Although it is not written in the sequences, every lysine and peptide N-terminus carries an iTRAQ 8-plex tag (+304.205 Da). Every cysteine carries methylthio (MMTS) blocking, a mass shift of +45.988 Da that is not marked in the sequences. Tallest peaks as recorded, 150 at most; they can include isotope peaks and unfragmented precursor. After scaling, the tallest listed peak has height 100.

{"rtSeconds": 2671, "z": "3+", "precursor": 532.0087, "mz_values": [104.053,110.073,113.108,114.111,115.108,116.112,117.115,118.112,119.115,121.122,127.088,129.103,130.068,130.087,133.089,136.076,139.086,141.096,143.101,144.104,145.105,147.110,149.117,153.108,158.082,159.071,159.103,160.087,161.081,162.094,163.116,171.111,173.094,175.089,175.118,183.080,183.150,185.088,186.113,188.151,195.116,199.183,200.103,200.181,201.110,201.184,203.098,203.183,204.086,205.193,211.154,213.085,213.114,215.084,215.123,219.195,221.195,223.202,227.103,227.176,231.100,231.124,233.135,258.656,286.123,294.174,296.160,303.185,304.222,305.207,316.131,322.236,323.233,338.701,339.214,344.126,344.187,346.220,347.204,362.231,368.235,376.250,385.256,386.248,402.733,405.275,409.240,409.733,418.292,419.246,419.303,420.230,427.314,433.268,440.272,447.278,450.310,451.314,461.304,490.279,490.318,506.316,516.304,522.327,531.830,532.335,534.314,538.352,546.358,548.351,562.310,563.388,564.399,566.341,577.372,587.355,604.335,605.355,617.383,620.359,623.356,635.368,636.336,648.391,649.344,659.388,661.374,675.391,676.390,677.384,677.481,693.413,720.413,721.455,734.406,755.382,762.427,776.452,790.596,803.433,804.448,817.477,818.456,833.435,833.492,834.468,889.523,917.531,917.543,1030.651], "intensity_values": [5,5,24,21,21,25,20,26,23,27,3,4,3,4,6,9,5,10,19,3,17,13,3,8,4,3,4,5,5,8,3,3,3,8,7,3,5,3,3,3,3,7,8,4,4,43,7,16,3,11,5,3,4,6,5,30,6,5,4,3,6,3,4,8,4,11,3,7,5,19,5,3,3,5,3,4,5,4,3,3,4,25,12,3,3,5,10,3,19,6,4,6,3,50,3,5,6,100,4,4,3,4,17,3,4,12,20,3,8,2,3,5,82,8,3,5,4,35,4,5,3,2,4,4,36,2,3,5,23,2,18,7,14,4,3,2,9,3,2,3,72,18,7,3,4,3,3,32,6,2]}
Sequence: QTAAQLILK - 0.99
Modifications: only the fixed ones; Elemental formula: C58[13C]14H128N18[15N]2O19; Calculated monoisotopic mass: 1593.0075 Da; Mass error: -2.0 ppm; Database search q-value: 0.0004; Protein: Core histone macro-H2A.1 (MACROH2A1, O75367); Taxon: Homo sapiens; Precursor neutral mass: 1593.004 Da; Residues the ladder does not order: none
Annotated peaks: 113.108 = reporter ion, 114.111 = reporter ion, 115.108 = reporter ion, 116.112 = reporter ion, 117.115 = reporter ion, 118.112 = reporter ion, 119.115 = reporter ion, 121.122 = reporter ion, 200.103 = int. AQ, 405.275 = a1, 433.268 = b1, 451.314 = y1, 506.316 = a2, 516.304 = b2-H2O, 534.314 = b2, 564.399 = y2, 605.355 = b3, 648.391 = a4, 676.390 = b4, 677.481 = y3, 776.452 = a5, 804.448 = b5, 917.531 = b6

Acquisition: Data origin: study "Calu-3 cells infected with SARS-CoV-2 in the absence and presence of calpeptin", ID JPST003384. The sample was taken from Homo sapiens. The sample: strain: Calu-3; material: cells. Proteins were digested with trypsin. Instrument: TripleTOF 5600.